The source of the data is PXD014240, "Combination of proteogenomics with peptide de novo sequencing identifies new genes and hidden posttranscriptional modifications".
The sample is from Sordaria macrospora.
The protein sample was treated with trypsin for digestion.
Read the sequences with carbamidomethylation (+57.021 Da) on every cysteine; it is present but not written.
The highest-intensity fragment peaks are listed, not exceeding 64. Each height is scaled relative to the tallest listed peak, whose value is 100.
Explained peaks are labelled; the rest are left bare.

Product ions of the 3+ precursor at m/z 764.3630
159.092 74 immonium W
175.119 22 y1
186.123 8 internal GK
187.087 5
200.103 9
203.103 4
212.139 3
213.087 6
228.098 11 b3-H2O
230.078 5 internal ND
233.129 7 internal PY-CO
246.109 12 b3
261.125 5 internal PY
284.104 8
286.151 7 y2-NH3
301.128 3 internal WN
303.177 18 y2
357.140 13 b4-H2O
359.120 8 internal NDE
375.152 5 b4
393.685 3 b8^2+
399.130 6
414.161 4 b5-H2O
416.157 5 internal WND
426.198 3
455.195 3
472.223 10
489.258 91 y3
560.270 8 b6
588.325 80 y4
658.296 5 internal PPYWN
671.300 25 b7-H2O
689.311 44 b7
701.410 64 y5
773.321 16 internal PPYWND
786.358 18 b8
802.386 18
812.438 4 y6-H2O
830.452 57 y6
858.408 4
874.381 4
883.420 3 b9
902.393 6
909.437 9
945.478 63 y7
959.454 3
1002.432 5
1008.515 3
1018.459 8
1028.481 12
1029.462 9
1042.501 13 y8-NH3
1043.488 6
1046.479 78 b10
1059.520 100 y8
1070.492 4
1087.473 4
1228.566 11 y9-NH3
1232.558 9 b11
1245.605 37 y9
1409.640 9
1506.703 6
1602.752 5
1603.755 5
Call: SGTEGKEPPYWNDELVWQR
Assignment confidence: 99%
PTMs: none | Elemental formula: C103H147N27O33 | Calculated monoisotopic mass: 2290.0655 Da | Error: +0.7 ppm | Intensity explained: 84% | Neutral mass: 2290.067 Da